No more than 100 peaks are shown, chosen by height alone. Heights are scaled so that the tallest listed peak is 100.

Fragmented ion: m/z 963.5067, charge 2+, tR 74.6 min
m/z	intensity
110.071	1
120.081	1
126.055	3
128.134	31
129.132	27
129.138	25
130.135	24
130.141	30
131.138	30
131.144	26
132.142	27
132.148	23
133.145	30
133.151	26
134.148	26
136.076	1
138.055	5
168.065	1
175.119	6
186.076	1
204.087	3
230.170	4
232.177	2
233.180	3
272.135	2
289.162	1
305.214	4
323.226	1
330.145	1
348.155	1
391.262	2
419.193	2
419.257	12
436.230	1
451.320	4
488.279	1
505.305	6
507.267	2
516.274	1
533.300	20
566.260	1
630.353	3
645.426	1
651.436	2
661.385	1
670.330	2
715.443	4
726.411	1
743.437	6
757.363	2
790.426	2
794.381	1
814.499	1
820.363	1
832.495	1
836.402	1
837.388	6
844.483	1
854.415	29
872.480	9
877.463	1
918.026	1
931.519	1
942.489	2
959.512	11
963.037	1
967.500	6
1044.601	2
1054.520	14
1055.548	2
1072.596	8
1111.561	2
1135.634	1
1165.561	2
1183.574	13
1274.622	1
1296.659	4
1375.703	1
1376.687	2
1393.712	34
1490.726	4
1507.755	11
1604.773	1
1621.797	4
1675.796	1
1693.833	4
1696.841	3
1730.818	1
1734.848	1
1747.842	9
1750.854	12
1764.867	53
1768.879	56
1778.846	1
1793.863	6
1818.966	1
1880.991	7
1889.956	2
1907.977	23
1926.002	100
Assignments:
ion	m/z
y1 +R	175.119
y2 +N	289.162
y3 +F	436.230
y4 +A	507.267
y5 +Y	670.330
y6 +S	757.363
y7 +P	854.415
y8 +I	967.500
y10 +ES	1183.574
y11 +I	1296.659
y12 +P	1393.712
y13 +N	1507.755
b1 +(+304.21)-N	419.257
b2 +N	533.300
b3 +P	630.353
b4 +I	743.437
b5 +E	872.480
b6 +S	959.512
b7 +I	1072.596
y2-NH3	272.135
y7-H2O	836.402
y7-NH3	837.388
y7-NH3++	419.193
y10-H2O	1165.561
y12-H2O	1375.703
y12-NH3	1376.687
y13-NH3	1490.726
b2-NH3	516.274
b4-NH3	726.411
b6-NH3	942.489
a1	391.262
a2	505.305
a4	715.443
a5	844.483
a6	931.519
a7	1044.601
p	1926.002
internal-PSY-H2O	330.145
internal-PSY	348.155
internal-PSYAF	566.260
F immonium	120.081
Y immonium	136.076
tag ion	305.214
tag reporter	128.134
tag reporter	129.132
tag reporter	129.138
tag reporter	130.135
tag reporter	130.141
tag reporter	131.138
tag reporter	131.144
tag reporter	132.142
tag reporter	132.148
tag reporter	133.145
tag reporter	133.151
tag reporter	134.148
Interpretation: (+304.21)-NNPIESIPSYAFNR - 0.99
Modified residues: a TMTpro tag on the N-terminus
Molecular formula: C80[13C]7H133N21[15N]2O26
Monoisotopic mass: 1924.9968 Da
Precursor mass error: +1.1 ppm
Bond coverage: 13 of 13
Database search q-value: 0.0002
Precursor neutral mass: 1924.999 Da
Order taken from the database: none

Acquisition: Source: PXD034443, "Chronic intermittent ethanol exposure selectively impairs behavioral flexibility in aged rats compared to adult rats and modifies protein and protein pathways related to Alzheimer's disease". The sample comes from Rattus norvegicus. The peptides come from proteins digested with trypsin. The spectra were recorded on Q Exactive HF.